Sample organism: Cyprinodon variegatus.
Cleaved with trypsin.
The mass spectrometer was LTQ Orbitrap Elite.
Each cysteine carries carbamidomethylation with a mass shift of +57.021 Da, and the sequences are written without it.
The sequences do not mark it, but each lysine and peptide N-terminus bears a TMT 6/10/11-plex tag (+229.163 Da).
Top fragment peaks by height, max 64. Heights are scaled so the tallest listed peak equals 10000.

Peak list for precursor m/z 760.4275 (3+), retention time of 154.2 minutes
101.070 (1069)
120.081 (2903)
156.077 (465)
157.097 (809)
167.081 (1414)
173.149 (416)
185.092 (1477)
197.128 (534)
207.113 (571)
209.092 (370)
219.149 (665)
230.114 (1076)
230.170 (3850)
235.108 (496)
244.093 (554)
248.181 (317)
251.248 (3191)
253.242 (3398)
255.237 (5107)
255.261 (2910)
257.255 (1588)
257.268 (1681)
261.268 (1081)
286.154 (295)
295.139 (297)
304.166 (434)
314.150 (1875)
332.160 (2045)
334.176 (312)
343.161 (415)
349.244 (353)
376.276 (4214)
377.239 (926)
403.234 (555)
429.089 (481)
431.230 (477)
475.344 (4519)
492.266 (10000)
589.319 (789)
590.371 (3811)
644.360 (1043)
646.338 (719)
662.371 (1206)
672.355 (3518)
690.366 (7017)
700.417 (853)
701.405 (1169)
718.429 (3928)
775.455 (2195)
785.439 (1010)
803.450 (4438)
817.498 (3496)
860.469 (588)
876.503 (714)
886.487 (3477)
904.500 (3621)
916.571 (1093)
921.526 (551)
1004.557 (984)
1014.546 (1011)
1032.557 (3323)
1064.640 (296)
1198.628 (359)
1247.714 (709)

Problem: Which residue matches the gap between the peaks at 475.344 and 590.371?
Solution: Peak-to-peak difference 115.027; matches aspartate (D), residue mass 115.027.

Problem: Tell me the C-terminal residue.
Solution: Lysine, K.

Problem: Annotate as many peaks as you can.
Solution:
mz,ion
101.07,immonium Q
120.08,immonium F
157.10,int(PS-CO)
167.08,int(PS-H2O)
185.09,int(PS)
207.11,int(SF-CO)
230.11,int(TQ)
230.17,whole tag
235.11,int(SF)
244.09,int(QD)
314.15,int(PSF-H2O)
332.16,int(PSF)
334.18,int(SFV)
343.16,int(VQD)
349.24,a1
376.28,y1
377.24,b1
431.23,int(PSFV)
475.34,y2
492.27,b2
589.32,b3
590.37,y3
662.37,a4
672.36,b4-H2O
690.37,b4
700.42,y4-H2O
701.41,y4-NH3
718.43,y4
775.46,a5
785.44,b5-H2O
803.45,b5
817.50,y5
876.50,a6
886.49,b6-H2O
904.50,b6
916.57,y6
1004.56,a7
1014.55,b7-H2O
1032.56,b7
1198.63,b9-H2O
1247.71,y9

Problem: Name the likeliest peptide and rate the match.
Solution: {"FDPTLTQPSFVVQDVK": "99%"}

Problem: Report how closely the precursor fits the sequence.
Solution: Theoretical m/z = 760.4278, thus error = -0.4 ppm.

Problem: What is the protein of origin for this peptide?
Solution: Haloacid dehalogenase-like hydrolase domain-containing 5 (A0A3Q2CB50), residues 407 to 422.